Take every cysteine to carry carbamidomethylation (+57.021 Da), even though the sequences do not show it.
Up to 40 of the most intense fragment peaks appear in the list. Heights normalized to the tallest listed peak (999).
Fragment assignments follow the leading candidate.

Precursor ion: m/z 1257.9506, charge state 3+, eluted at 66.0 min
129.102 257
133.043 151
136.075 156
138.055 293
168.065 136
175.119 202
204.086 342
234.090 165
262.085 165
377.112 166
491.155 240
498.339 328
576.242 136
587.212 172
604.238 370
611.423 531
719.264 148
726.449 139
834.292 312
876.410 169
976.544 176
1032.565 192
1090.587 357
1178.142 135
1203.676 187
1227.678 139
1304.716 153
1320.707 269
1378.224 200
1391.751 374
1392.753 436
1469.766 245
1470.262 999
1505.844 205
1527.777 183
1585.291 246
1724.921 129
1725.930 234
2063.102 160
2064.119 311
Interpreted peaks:
y1 +R 175.12
y4 +PIL 498.34
y5 +L 611.42
y6 +D 726.45
y8 +SY 976.54
y9 +N 1090.59
y10 +L 1203.68
y11 +T 1304.72
y12 +S 1391.75
y15 +GYI 1724.92
y20++ 1178.14
y23++ +ADV 1320.71
y26++ +PSN 1469.77
b2 +CT 262.09
b3 +D 377.11
b4 +N 491.16
b5 +L 604.24
b6 +D 719.26
b7 +D 834.29
b5-NH3 587.21
a1 133.04
a2 234.09
a5 576.24
Imm-Y 136.08
y12 M+1 1392.75
y15 M+1 1725.93
Rank 1: CTDNLDDPSNADVYKPQ[Deamidated]LGYISTLNSYDLPILR [65%]; alternatively CTDNLDDPSNADVYKPQLGYISTLNSYDLPILR at M+1 [10%]
Observed mass: 3770.830 Da

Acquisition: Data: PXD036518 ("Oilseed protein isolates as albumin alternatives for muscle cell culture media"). For digestion, trypsin was used. Instrument: Orbitrap Exploris 480, HCD.